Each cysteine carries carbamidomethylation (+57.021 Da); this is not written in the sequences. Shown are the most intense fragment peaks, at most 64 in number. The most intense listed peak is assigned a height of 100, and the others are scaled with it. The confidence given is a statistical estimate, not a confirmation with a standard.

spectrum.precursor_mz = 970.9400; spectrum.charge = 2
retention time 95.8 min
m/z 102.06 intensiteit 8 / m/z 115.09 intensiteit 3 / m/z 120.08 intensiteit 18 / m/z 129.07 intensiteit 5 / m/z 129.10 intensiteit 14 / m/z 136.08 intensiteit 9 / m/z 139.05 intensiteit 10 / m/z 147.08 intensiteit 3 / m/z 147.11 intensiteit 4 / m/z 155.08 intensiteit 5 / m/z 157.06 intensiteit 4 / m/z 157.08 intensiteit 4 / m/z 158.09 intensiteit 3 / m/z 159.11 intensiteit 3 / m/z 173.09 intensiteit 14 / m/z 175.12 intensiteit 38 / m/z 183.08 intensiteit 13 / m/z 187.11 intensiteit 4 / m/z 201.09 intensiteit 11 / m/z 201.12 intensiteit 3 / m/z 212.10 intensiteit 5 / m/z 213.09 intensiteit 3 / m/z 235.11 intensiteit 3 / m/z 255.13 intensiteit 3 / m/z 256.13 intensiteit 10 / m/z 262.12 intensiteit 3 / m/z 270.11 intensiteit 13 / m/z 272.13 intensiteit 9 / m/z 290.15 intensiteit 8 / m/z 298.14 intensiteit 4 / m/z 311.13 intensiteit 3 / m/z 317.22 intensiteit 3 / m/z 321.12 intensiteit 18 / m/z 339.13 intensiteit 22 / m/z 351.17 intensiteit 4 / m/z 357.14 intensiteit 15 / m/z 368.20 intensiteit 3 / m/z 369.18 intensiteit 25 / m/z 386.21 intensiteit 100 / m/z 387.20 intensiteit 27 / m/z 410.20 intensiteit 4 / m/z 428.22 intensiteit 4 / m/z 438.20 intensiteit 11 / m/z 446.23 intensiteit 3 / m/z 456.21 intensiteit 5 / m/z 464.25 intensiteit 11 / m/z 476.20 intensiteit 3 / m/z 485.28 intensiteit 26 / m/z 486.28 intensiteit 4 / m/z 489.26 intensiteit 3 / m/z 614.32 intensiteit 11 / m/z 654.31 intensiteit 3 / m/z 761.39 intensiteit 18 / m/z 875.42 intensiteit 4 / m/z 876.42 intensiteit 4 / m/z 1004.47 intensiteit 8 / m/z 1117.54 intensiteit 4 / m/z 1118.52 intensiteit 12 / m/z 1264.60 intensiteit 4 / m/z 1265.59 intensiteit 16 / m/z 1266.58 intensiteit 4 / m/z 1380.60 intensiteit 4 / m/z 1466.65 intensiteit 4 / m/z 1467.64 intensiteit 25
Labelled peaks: y1 (175.12), y3 (386.21), y4 (485.28), y5 (614.32), y6 (761.39), y7 (876.42), y8 (1004.47), y9 (1118.52), y10 (1265.59), y11 (1380.60), y12 (1467.64), b2 (201.09), y1-NH3 (158.09), y2-NH3 (272.13), y3-H2O (368.20), y3-NH3 (369.18), b2-H2O (183.08), b3-H2O (270.11), b4-H2O (357.14), b5-H2O (456.21), a1 (102.06), a2 (173.09), SV-CO internal (159.11), SV internal (187.11), PN internal (212.10), FN internal (262.12), Imm-F (120.08)
Peptide: EASSVSDFNQN[Deamidated]FEVPNR
ID confidence: 85%
Other candidates: EASSVSDFNQ[Deamidated]NFEVPNR (prob. 15%)
PTMs: deamidation on N11 | Theoretical neutral mass: 1939.8548 Da | Precursor mass error: +5.5 ppm | Cleavages seen: 12 of 16 | Organism: Homo sapiens | Residues whose order the peaks leave open: E1-A2, S3-V5, P15-N16

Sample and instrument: Origin (species): Homo sapiens. Conditions of this sample: material: peripheral blood mononuclear cells; treatment: inflammatory stimulation; extract: nuclear proteins; method: Q Exactive LC-MS/MS. The proteins were cleaved with trypsin. Fragmentation = HCD.